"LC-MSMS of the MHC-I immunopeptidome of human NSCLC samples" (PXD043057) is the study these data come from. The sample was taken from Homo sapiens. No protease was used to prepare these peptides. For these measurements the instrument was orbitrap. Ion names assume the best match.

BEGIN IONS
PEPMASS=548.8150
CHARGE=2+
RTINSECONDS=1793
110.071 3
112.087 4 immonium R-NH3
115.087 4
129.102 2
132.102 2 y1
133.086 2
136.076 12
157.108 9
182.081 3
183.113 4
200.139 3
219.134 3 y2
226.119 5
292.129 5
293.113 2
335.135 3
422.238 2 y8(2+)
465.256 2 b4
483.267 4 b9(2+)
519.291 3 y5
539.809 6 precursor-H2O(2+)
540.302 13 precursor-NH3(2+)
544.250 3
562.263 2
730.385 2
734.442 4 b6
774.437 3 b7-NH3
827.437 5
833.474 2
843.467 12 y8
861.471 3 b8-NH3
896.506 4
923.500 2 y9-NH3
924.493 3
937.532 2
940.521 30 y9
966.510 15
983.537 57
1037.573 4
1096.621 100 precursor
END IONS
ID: RPPNLRGSSL - 99%
Modifications: none; Molecular formula: C46H81N17O14; Theoretical neutral mass: 1095.6149 Da; Explained intensity: 55%; Source protein: Small integral membrane protein 14 (SMIM14, Q96QK8); Protein positions: 71-80; Organism: Homo sapiens; Order taken from the database: P3-N4, G7-S8